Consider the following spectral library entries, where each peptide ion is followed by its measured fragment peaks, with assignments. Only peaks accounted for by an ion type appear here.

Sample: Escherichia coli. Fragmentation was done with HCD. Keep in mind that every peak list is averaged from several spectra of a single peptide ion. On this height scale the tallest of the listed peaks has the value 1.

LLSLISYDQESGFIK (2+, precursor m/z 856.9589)
120.081, 0.218 <immonium F>
129.102, 0.373 <y1-H2O>
130.087, 0.101 <y1-NH3>
136.076, 0.417 <immonium Y>
147.113, 0.221 <y1>
199.180, 0.717 <a2>
227.175, 0.577 <b2>
260.197, 0.077 <y2>
296.197, 0.781 <b3-H2O>
399.296, 0.154 <a4>
409.281, 0.472 <b4-H2O>
427.291, 0.264 <b4>
464.286, 0.166 <y4>
551.318, 0.219 <y5>
808.419, 0.195 <y7>
923.448, 0.219 <y8>
1086.509, 0.262 <y9>
1155.533, 0.071 <y10-H2O>
1173.542, 1.000 <y10>
1286.623, 0.353 <y11>
1486.740, 0.211 <y13>
How sure: very high, 99%

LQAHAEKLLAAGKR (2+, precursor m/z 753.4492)
110.072, 0.301 <immonium H>
175.120, 0.559 <y1>
242.151, 0.428 <b2>
431.275, 0.206 <y4>
502.310, 0.214 <y5>
521.294, 0.198 <b5>
597.364, 0.587 <y11²⁺>
615.402, 0.227 <y6>
632.880, 1.000 <y12²⁺>
688.406, 0.258 <y13-NH3²⁺>
696.912, 0.369 <y13²⁺>
728.485, 0.370 <y7>
856.581, 0.320 <y8>
985.627, 0.427 <y9>
1056.659, 0.535 <y10>
1264.750, 0.231 <y12>
1265.737, 0.254 <y12 M+1>
How sure: very high, 99%

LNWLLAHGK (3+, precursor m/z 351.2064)
84.081, 0.083 <immonium K-NH3>
86.097, 1.000 <immonium L/I>
87.056, 0.036 <immonium N>
110.072, 0.150 <immonium H>
129.103, 0.094 <y1-H2O>
130.087, 0.031 <y1-NH3>
147.113, 0.061 <y1>
159.092, 0.220 <immonium W>
171.100, 0.014 <y3²⁺>
186.124, 0.015 <y2-H2O>
195.088, 0.031 <int HG>
199.181, 0.031 <int LL-CO>
200.141, 0.078 <a2>
204.135, 0.059 <y2>
209.104, 0.039 <int AH>
211.108, 0.041 <b2-NH3>
227.176, 0.025 <int LL>
228.135, 0.057 <b2>
273.135, 0.080 <int NW-CO>
301.129, 0.029 <int NW>
322.188, 0.041 <int LAH>
323.183, 0.022 <y3-H2O>
341.193, 0.105 <y3>
404.231, 0.026 <y7-NH3²⁺>
412.231, 0.084 <y4>
414.215, 0.024 <b3>
435.274, 0.016 <int LLAH>
525.315, 0.128 <y5>
638.399, 0.082 <y6>
How sure: very high, 99%

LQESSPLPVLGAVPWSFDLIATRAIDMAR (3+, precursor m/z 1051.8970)
225.124, 0.088 <b2-NH3>
242.150, 0.355 <b2>
371.195, 0.137 <b3>
377.197, 0.350 <y3>
527.253, 0.103 <b5-H2O>
755.399, 0.066 <b7>
790.421, 0.064 <y14²⁺>
916.464, 0.062 <y8-NH3>
931.982, 0.226 <y16²⁺>
932.493, 0.300 <y16²⁺ M+1>
933.517, 0.057 <y8>
981.522, 0.062 <y17²⁺>
1045.558, 0.267 <y19²⁺>
1046.047, 0.303 <y19²⁺ M+1>
1102.090, 0.183 <y20²⁺>
1102.597, 0.299 <y20²⁺ M+1>
1151.632, 0.056 <y21²⁺>
1200.162, 0.806 <y22²⁺>
1230.693, 0.094 <y11>
1296.693, 0.064 <y24-NH3²⁺>
1305.223, 0.413 <y24²⁺>
1305.719, 1.000 <y24²⁺ M+1>
1348.723, 0.142 <y25²⁺>
1392.246, 0.092 <y26²⁺>
1392.745, 0.203 <y26²⁺ M+1>
1448.275, 0.061 <y27-NH3²⁺>
1456.769, 0.142 <y27²⁺>
How sure: very high, 99%

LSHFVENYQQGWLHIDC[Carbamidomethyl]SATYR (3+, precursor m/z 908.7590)
120.081, 0.312 <immonium F>
136.076, 0.511 <immonium Y>
159.092, 0.539 <immonium W>
173.129, 0.250 <a2>
175.119, 0.371 <y1>
201.124, 0.254 <b2>
320.172, 0.533 <b3-H2O>
338.181, 1.000 <b3>
485.249, 0.281 <b4>
561.748, 0.407 <y9²⁺>
713.359, 0.241 <b6>
757.331, 0.592 <y6>
758.346, 0.248 <y6 M+1>
872.346, 0.927 <y7>
873.364, 0.386 <y7 M+1>
985.444, 0.711 <y8>
1120.512, 0.486 <y18²⁺>
1122.496, 0.866 <y9>
1194.045, 0.474 <b20²⁺>
1235.585, 0.281 <y10>
1478.674, 0.377 <y12>
How sure: very high, 99%

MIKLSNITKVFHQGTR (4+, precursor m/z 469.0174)
173.129, 0.091 <int LS-CO>
175.119, 0.329 <y1>
201.124, 0.066 <int LS>
202.082, 0.108 <int SN>
217.137, 1.000 <a2>
230.150, 0.139 <int TK>
245.131, 0.116 <b2>
299.656, 0.167 <y5²⁺>
333.188, 0.316 <y3>
373.190, 0.114 <y6²⁺>
422.724, 0.122 <y7²⁺>
444.219, 0.076 <y4-NH3>
461.247, 0.443 <y4>
486.772, 0.211 <y8²⁺>
537.297, 0.348 <y9²⁺>
543.647, 0.333 <y14³⁺>
593.839, 0.092 <y10²⁺>
598.305, 0.349 <y5>
650.860, 0.100 <y11²⁺>
685.864, 0.085 <y12-NH3²⁺>
687.388, 0.119 <b6>
694.376, 0.388 <y12²⁺>
742.406, 0.070 <y13-NH3²⁺>
745.374, 0.568 <y6>
750.918, 0.314 <y13²⁺>
844.442, 0.412 <y7>
972.538, 0.119 <y8>
1073.585, 0.153 <y9>
How sure: very high, 99%